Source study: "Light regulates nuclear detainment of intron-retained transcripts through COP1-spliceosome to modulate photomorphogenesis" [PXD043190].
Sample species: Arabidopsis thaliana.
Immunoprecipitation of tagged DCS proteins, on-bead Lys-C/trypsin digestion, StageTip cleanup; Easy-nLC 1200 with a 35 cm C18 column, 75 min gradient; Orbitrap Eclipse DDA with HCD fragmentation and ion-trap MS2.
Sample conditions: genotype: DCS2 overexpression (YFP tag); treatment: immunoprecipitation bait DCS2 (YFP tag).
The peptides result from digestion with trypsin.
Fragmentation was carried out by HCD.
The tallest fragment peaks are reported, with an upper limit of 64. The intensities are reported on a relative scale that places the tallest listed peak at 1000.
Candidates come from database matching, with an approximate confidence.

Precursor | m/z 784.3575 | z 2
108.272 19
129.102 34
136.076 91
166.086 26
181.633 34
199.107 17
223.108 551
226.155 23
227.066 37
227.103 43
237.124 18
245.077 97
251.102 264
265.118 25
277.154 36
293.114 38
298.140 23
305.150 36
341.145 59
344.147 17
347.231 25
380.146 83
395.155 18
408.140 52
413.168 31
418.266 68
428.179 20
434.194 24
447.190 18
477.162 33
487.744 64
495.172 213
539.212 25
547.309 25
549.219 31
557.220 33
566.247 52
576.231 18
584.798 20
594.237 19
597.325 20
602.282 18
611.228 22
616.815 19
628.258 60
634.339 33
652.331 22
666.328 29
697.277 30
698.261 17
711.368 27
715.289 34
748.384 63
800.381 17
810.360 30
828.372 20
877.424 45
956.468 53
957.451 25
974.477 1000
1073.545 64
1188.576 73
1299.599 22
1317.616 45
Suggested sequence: SYEDVPENSEASLK - 99%
Chemical formula: C66H102N16O28 | Theoretical neutral mass: 1566.7049 Da | Precursor error: -2.9 ppm | Cleavages seen: 10 of 13 | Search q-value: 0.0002 | Observed mass: 1566.700 Da | Order taken from the database: S1-Y2, S12-K14
Interpreted peaks: 129.102 -> y1-H2O, 136.076 -> Imm-Y, 199.107 -> internal-PE-CO, 223.108 -> a2, 227.066 -> internal-ED-H2O, 227.103 -> internal-PE, 245.077 -> internal-ED, 251.102 -> b2, 265.118 -> internal-YE-CO, 293.114 -> internal-YE, 341.145 -> internal-PEN, 344.147 -> internal-EDV, 347.231 -> y3, 380.146 -> b3, 408.140 -> internal-YED, 418.266 -> y4, 428.179 -> internal-PENS, 477.162 -> b4-H2O, 487.744 -> y9^2+, 495.172 -> b4, 547.309 -> y5, 557.220 -> internal-PENSE, 566.247 -> a5, 576.231 -> b5-H2O, 594.237 -> b5, 628.258 -> internal-PENSEA, 634.339 -> y6, 748.384 -> y7, 877.424 -> y8, 956.468 -> y9-H2O, 957.451 -> y9-NH3, 974.477 -> y9, 1073.545 -> y10, 1188.576 -> y11, 1299.599 -> y12-H2O, 1317.616 -> y12